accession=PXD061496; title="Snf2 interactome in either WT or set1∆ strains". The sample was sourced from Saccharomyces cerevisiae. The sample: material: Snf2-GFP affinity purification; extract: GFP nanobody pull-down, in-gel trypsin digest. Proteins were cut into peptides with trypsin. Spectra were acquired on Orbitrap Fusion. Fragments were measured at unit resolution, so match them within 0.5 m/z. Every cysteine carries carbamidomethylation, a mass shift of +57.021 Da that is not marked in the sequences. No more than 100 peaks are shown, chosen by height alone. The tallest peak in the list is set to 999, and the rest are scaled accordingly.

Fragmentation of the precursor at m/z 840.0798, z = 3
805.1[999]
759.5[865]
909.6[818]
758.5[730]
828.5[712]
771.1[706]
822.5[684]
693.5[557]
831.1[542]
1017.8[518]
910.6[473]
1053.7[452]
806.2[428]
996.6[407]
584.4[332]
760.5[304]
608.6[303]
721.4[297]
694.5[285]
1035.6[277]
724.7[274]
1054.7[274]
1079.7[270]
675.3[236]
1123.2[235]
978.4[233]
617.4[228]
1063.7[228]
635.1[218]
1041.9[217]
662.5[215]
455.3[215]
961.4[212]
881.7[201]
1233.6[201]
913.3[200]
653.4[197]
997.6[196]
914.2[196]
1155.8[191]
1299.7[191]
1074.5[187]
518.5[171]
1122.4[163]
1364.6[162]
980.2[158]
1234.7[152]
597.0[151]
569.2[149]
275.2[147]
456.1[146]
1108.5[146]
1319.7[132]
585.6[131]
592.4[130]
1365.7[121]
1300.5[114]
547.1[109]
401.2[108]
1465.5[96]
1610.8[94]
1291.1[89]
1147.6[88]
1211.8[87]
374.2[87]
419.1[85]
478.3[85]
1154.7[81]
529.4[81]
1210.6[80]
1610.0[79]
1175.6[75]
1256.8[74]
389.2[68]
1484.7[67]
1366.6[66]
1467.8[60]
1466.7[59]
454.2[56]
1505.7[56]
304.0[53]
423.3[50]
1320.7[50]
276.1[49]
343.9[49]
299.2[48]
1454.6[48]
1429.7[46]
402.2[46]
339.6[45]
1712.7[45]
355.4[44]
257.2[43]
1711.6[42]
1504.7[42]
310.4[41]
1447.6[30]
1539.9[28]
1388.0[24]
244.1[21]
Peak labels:
  275.2 y2 +QK
  374.2 y3 +V
  584.4 y5 +PL
  909.6 y8 +PNN
  455.3 y8^2
  996.6 y9 +S
  1053.7 y10 +G
  1154.7 y11 +T
  1108.5 y20^2
  419.1 b3 +(fo)-QM(ox)D
  675.3 b5 +QQ
  1364.6 b11
  1610.0 b14 +TGS
  257.2 y2-18
  1035.6 y10-18
  1041.9 y19-18^2
  401.2 b3-18
  1233.6 b10-18
  1447.6 b12-18
  724.7 b12-18^2
  1504.7 b13-18
  1505.7 b13-17
  585.6 y5 13C
  910.6 y8 13C
  997.6 y9 13C
  1054.7 y10 13C
  1234.7 b10-18 13C
  1365.7 b11 13C
  1610.8 b14 13C
Suggested sequence: (fo)-QM(ox)DQQLQYTALTGSPNNPLVQK, probable
Mods: formylation on the N-terminus and oxidation on M2; Molecular formula: C107H172N30O38S; Monoisotopic mass: 2517.2170 Da; Mass error: +0.2 ppm; Explained intensity: 29%; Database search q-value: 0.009; From protein: Actin-related protein 7 (ARP7, Q12406); Position in protein: 266-287; Taxon: Saccharomyces cerevisiae; Neutral mass: 2517.218 Da; Order taken from the database: Q1-M2, L6-L11, P15-N17, P18-L19, Q21-K22